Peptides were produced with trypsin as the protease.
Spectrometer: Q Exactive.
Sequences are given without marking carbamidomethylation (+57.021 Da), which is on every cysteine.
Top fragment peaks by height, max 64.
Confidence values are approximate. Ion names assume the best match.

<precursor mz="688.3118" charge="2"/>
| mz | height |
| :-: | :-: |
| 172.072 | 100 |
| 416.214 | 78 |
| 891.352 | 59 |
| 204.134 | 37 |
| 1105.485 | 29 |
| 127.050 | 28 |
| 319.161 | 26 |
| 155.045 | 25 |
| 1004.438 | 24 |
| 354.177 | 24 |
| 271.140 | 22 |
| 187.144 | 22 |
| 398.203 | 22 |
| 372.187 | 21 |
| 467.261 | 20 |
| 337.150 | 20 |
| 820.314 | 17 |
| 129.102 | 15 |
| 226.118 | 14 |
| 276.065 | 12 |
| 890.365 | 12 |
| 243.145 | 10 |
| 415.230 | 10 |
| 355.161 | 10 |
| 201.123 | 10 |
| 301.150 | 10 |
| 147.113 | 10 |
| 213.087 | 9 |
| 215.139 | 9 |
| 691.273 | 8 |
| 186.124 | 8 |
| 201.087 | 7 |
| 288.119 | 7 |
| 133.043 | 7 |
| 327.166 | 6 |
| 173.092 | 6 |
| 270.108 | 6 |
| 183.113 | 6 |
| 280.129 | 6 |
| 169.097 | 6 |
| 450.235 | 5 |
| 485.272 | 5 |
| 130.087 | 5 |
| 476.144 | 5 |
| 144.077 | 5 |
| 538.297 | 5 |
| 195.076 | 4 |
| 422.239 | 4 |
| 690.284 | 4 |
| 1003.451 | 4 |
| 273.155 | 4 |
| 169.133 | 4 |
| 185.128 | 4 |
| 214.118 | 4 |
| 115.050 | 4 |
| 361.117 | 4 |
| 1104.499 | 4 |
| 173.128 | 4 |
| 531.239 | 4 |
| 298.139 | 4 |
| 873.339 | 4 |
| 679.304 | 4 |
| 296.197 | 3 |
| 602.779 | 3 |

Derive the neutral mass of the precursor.
With 1.00728 as the proton mass, (m/z − 1.00728) × 2 = 1374.609 Da.

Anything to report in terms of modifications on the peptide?
Modified: yes (deamidation on N11).

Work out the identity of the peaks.
ion	m/z
y1 +K	147.113
y2 +G	204.134
y3 +N[Deamidated]	319.161
y4 +P	416.214
y5 +D	531.239
y6 +C	691.273
y7 +E	820.314
y8 +A	891.352
y9 +I	1004.438
y10 +T	1105.485
y11^2 +V	602.779
b2 +GN	172.072
b3 +V	271.140
b4 +T	372.187
b5 +I	485.272
y1-18	129.102
y1-17	130.087
y2-18	186.124
y3-18	301.150
y4-18	398.203
y8-18	873.339
b2-17	155.045
b4-18	354.177
b4-17	355.161
b5-18	467.261
b6-18	538.297
a2	144.077
a3	243.145
p-18^2	679.304
int AE-28	173.092
int VT-28	173.128
int VT-18	183.113
int IA	185.128
int TI-28	187.144
int AE	201.087
int VT	201.123
int DP	213.087
int NV	214.118
int TI	215.139
int PN[Deamidated]G	270.108
int CD	276.065
int AEC	361.117
int AECD	476.144
immonium C(cam)	133.043

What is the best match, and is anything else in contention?
GNVTIAECDPN[Deamidated]GK - 99%

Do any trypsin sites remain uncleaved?
There are none.

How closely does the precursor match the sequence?
Against the calculated m/z of 688.3115, the error is +0.4 ppm.

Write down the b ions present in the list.
b2, b3, b4 and b5.